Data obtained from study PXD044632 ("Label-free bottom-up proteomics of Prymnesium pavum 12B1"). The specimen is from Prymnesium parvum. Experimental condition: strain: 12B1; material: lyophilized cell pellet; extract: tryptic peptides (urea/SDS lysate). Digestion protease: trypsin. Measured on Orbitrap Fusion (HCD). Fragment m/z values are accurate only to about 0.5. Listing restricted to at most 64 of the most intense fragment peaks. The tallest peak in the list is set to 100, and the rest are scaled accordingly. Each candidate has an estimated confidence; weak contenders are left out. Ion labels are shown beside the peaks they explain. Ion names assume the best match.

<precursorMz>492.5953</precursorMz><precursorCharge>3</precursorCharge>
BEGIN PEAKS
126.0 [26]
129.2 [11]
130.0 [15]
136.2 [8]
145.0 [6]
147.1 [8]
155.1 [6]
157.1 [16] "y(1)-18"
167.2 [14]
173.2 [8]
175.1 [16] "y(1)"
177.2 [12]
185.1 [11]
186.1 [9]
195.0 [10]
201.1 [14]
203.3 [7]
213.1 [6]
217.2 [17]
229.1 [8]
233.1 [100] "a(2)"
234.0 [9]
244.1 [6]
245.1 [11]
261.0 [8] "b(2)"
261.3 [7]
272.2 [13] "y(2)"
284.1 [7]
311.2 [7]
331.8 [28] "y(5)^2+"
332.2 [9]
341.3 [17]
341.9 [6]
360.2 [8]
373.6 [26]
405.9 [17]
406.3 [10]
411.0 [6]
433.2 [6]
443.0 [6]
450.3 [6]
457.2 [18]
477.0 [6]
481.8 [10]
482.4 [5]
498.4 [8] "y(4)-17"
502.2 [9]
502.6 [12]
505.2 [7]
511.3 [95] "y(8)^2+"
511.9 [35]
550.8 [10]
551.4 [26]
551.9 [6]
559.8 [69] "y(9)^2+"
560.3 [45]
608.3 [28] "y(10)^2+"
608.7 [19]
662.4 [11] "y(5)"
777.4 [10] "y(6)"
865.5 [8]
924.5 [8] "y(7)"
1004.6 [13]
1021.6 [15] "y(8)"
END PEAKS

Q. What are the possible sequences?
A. FIPPPFDFSRPR
Confidence in the match: 99%

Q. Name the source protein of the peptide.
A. Small ribosomal subunit protein mS29 (AB1Y20_012110, A0AB34IPZ9), residues 380 to 391.

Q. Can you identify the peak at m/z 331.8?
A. The peak at m/z 331.8 is assigned to y(5)^2+, which represents the last 5 residues (FSRPR), charge 2+.

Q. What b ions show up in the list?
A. b2.

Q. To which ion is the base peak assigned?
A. The peak at m/z 233.1 is a(2): the first 2 residues (FI), charge 1+, minus CO.